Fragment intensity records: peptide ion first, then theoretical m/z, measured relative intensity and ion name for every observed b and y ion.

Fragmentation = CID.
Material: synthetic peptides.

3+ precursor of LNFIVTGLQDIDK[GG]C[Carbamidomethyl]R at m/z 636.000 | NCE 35
228.134 = 17.00 (b2) | 289.147 = 1.00 (y3 2+) | 335.150 = 3.00 (y2) | 375.203 = 27.00 (b3) |
403.203 = 3.00 (y5 2+) | 460.716 = 8.00 (y6 2+) | 488.287 = 11.00 (b4) | 524.746 = 2.00 (y7 2+) |
577.287 = 5.00 (y3) | 581.288 = 6.00 (y8 2+) | 587.355 = 10.00 (b5) | 609.798 = 25.00 (y9 2+) |
660.322 = 42.99 (y10 2+) | 688.403 = 3.00 (b6) | 692.314 = 11.00 (y4) | 709.856 = 100.00 (y11 2+) |
745.424 = 1.00 (b7) | 766.398 = 58.98 (y12 2+) | 786.425 = 1.00 (b13 2+) | 805.398 = 3.00 (y5) |
839.933 = 83.01 (y13 2+) | 858.508 = 2.00 (b8) | 896.954 = 8.00 (y14 2+) | 920.425 = 5.00 (y6) |
1048.484 = 2.00 (y7) | 1101.594 = 1.00 (b10)

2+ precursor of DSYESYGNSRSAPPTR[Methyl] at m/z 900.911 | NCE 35
484.288 = 11.00 (y4) | 528.781 = 1.00 (y10 2+) | 555.325 = 3.00 (y5) | 610.313 = 2.00 (y11 2+) |
642.357 = 5.00 (y6) | 653.829 = 18.01 (y12 2+) | 718.350 = 1.00 (y13 2+) | 799.882 = 2.00 (y14 2+) |
843.398 = 100.00 (y15 2+) | 885.490 = 4.00 (y8) | 1159.465 = 3.00 (b10) | 1246.497 = 2.00 (b11) |
1317.534 = 13.00 (b12) | 1414.587 = 1.00 (b13) | 1612.687 = 3.00 (b15)

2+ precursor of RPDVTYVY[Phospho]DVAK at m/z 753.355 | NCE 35
218.150 = 3.00 (y2) | 254.161 = 48.00 (b2) | 317.218 = 13.00 (y3) | 366.687 = 1.00 (b6 2+) |
369.188 = 15.00 (b3) | 416.222 = 3.00 (b7 2+) | 432.245 = 4.00 (y4) | 468.257 = 10.00 (b4) |
469.207 = 2.00 (y7 2+) | 519.731 = 5.00 (y8 2+) | 537.736 = 4.00 (b8 2+) | 569.304 = 9.00 (b5) |
595.250 = 15.00 (b9 2+) | 626.779 = 1.00 (y10 2+) | 644.784 = 13.00 (b10 2+) | 675.275 = 16.00 (y5) |
680.303 = 13.00 (b11 2+) | 732.367 = 23.00 (b6) | 774.343 = 11.00 (y6) | 831.436 = 18.01 (b7) |
937.407 = 13.00 (y7) | 1038.454 = 21.00 (y8) | 1074.466 = 5.00 (b8) | 1137.523 = 34.01 (y9) |
1189.493 = 27.00 (b9) | 1252.550 = 100.00 (y10) | 1288.561 = 17.00 (b10) | 1349.602 = 4.00 (y11) |
1359.598 = 23.00 (b11)